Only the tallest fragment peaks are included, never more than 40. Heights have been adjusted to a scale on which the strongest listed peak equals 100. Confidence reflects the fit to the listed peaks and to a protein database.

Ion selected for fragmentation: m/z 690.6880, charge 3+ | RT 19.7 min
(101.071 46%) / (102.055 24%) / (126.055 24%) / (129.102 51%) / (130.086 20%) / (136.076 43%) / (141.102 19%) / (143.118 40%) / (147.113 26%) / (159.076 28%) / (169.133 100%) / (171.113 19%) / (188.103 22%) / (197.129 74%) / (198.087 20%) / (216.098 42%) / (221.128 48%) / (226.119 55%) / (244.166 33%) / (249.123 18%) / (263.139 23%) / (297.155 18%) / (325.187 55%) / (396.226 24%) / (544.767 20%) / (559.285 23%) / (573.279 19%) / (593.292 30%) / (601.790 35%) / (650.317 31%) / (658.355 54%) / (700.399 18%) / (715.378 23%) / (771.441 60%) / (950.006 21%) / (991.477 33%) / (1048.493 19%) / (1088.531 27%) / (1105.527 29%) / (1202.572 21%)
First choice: APQVYVLPPPEEEMTK[Glutaryl]K
P(correct): 90%
Molecular formula: C94H148N20O30S; Cleavages seen: 8 of 16; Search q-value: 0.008; Order not shown by the fragments: A1-Q3, P10-K16
Annotation:
(101.071 46%) [Q immonium] / (102.055 24%) [E immonium] / (126.055 24%) [n/a] / (129.102 51%) [y(1)-H2O] / (130.086 20%) [y(1)-NH3] / (136.076 43%) [Y immonium] / (141.102 19%) [a(2)] / (143.118 40%) [n/a] / (147.113 26%) [y(1)] / (159.076 28%) [n/a] / (169.133 100%) [n/a] / (171.113 19%) [n/a] / (188.103 22%) [n/a] / (197.129 74%) [n/a] / (198.087 20%) [n/a] / (216.098 42%) [n/a] / (221.128 48%) [n/a] / (226.119 55%) [n/a] / (244.166 33%) [n/a] / (249.123 18%) [n/a] / (263.139 23%) [n/a] / (297.155 18%) [b(3)] / (325.187 55%) [PQV internal] / (396.226 24%) [b(4)] / (544.767 20%) [n/a] / (559.285 23%) [b(5)] / (573.279 19%) [n/a] / (593.292 30%) [n/a] / (601.790 35%) [y(9)^2+] / (650.317 31%) [y(10)^2+] / (658.355 54%) [b(6)] / (700.399 18%) [n/a] / (715.378 23%) [n/a] / (771.441 60%) [b(7)] / (950.006 21%) [n/a] / (991.477 33%) [y(16)-NH3^2+] / (1048.493 19%) [n/a] / (1088.531 27%) [n/a] / (1105.527 29%) [y(8)] / (1202.572 21%) [y(9)]

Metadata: The digest was prepared with trypsin. Peptides were fragmented with HCD and the spectra were recorded on Q Exactive HF.